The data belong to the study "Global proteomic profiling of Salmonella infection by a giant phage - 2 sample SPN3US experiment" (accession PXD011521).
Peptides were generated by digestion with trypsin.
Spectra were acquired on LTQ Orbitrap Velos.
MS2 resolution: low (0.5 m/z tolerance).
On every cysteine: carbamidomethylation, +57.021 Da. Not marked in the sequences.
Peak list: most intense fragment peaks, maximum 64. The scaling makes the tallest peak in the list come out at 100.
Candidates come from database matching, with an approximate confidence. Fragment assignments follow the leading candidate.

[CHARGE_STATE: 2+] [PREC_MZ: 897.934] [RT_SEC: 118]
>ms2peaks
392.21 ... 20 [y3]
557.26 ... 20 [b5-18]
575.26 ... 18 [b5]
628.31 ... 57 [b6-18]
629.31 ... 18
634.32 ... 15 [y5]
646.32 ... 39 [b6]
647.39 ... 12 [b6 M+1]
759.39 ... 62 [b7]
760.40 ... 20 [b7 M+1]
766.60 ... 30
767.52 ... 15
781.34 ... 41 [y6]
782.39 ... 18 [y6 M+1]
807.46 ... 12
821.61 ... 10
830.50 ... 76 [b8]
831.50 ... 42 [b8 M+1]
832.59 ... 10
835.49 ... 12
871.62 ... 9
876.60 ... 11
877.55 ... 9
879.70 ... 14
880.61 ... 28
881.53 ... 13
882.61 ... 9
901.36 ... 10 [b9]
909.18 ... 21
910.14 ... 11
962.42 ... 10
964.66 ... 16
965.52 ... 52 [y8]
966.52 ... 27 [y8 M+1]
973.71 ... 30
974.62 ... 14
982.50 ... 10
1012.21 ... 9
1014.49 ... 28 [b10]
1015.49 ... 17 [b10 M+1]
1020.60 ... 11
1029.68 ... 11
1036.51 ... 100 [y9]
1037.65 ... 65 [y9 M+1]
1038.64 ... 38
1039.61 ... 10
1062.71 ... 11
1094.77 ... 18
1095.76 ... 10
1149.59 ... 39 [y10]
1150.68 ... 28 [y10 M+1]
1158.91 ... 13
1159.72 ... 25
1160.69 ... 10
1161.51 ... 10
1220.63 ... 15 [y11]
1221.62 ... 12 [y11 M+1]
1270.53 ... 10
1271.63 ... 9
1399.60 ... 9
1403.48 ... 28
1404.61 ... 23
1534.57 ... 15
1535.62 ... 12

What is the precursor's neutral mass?
Computed: 1793.853 Da. Method: (m/z − 1.00728) × 2.

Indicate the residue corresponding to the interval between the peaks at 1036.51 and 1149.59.
Difference 113.08, in line with leucine or isoleucine (L/I) (residue mass 113.08).

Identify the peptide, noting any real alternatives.
#1 (pyro)-QTFNTAIAAIM(ox)ELMNK | secure, 99%

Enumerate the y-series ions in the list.
y3, y5, y6, y8, y9, y10 and y11.

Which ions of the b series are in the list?
b5, b6, b7, b8, b9 and b10.